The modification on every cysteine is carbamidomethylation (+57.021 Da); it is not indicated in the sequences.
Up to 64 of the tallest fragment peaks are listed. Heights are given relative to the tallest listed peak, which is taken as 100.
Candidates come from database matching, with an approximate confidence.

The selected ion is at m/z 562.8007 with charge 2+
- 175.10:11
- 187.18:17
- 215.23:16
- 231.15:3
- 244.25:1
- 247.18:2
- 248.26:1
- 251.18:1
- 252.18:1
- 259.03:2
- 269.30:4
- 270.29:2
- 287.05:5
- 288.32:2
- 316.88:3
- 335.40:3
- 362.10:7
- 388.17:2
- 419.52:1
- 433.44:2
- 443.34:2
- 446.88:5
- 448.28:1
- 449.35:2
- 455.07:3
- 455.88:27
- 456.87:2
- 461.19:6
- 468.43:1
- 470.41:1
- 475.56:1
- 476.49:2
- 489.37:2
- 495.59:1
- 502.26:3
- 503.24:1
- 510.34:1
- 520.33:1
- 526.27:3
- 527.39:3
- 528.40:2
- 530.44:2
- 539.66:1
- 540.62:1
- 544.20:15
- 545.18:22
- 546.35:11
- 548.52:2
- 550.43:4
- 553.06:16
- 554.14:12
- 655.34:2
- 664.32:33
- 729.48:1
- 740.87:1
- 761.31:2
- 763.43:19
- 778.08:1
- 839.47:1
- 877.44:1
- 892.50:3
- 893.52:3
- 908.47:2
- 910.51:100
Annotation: y8 910.51, y6 664.32, y8++ 455.88, y7 763.43, a2 187.18, b2 215.23, b5-H2O 544.20, b3 362.10, b4 461.19, y3 335.40, y8-NH3 893.52, y2-NH3 231.15, y8-H2O 892.50, b4-H2O 443.34, a4 433.44
Putative peptide: TIFVTNNSTK
ID confidence: 99%
PTMs: none; Molecular formula: C49H81N13O17; Calculated monoisotopic mass: 1123.5873 Da; Error: -0.4 ppm; Explained intensity: 61%; Neutral mass: 1123.587 Da

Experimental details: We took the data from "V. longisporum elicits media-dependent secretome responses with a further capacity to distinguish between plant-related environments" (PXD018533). The sample is from Verticillium longisporum. The sample: strain: Vl43; material: culture supernatant (exoproteome); medium: simulated xylem medium; time: 4 days in test medium after 4 days pre-culture. Digestion: trypsin. MS/MS on LTQ Orbitrap Velos, fragmentation by CID. MS2 resolution: low (0.5 m/z tolerance).